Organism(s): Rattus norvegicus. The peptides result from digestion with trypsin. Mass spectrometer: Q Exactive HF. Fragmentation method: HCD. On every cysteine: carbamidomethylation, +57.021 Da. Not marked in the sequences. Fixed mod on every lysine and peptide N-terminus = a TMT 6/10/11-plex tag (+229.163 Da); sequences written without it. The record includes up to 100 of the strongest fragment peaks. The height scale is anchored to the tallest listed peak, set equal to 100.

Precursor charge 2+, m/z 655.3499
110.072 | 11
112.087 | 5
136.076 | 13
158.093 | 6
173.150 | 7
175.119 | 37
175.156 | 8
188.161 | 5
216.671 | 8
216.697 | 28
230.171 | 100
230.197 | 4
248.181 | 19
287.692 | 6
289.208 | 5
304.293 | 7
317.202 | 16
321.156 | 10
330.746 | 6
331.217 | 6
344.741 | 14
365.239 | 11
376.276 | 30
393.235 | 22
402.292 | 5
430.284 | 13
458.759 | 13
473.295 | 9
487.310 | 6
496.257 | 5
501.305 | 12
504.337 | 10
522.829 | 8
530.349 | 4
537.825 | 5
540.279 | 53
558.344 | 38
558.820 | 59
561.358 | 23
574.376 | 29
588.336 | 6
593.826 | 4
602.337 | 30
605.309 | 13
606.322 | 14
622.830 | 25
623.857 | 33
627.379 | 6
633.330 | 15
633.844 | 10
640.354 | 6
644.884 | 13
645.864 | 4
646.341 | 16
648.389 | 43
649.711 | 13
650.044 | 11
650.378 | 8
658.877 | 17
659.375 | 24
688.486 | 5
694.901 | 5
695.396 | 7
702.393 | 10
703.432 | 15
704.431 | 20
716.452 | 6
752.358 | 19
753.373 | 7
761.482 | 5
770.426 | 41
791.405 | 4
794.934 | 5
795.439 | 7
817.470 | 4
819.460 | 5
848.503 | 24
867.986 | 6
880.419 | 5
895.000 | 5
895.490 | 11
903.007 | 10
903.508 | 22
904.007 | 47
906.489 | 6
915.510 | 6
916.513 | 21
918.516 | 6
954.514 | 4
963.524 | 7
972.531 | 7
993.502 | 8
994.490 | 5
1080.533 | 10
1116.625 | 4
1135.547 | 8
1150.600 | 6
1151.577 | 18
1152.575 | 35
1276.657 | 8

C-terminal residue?
Arginine (R).

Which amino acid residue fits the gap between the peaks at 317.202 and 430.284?
The two peaks differ by 113.082; this matches leucine or isoleucine (L/I), residue mass 113.084.

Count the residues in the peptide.
It has 9 residues.

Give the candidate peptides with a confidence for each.
SLQPDTTYR - 99%

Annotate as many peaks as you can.
  175.12 y1 +R
  540.28 y4 +TTY
  752.36 y6 +PD
  880.42 y7 +Q
  993.50 y8 +L
  317.20 b1 +S
  430.28 b2 +L
  558.34 b3 +Q
  770.43 b5 +PD
  158.09 y1-NH3
  321.16 y2-NH3
  954.51 b7-H2O
  289.21 a1
  402.29 a2
  530.35 a3
  646.34 prec-H2O++
  112.09 imm(R-NH3)
  136.08 imm(Y)
  230.17 tag ion

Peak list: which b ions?
b1, b2, b3 and b5.

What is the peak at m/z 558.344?
At m/z 558.344 the ion is b3, which denotes the first 3 residues (SLQ), charge 1+.